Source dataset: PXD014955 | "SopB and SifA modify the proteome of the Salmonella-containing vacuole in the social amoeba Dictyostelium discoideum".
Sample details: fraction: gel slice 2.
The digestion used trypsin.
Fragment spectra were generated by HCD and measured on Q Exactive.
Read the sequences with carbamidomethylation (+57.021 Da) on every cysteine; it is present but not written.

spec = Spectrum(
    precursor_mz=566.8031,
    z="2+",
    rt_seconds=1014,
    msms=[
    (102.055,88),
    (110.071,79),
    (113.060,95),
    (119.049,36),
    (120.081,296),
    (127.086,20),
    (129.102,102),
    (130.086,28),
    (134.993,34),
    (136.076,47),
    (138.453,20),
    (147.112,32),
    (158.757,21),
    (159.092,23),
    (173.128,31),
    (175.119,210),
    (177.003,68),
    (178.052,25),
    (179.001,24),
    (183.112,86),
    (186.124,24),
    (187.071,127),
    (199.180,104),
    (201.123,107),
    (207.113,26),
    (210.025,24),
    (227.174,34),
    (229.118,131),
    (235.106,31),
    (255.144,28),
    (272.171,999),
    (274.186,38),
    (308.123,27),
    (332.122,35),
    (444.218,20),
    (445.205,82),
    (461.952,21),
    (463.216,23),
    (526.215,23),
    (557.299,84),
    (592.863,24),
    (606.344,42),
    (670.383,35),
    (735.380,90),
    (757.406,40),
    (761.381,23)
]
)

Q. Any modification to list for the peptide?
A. No modifications to list.

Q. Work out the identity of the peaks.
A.
  120.08 imm(F)
  175.12 y1
  199.18 int(II-CO)
  201.12 a2
  207.11 int(FS-CO)
  227.17 int(II)
  229.12 b2
  235.11 int(FS)
  255.14 y2-NH3
  272.17 y2
  444.22 y4
  445.21 b4-H2O
  463.22 b4
  557.30 y5
  670.38 y6
  757.41 y7

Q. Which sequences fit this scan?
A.
#1 IDFSIIGDPR	99%

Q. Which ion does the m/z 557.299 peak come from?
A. The ion y5 gives the peak at m/z 557.299; it corresponds to the last 5 residues (IGDPR), charge 1+.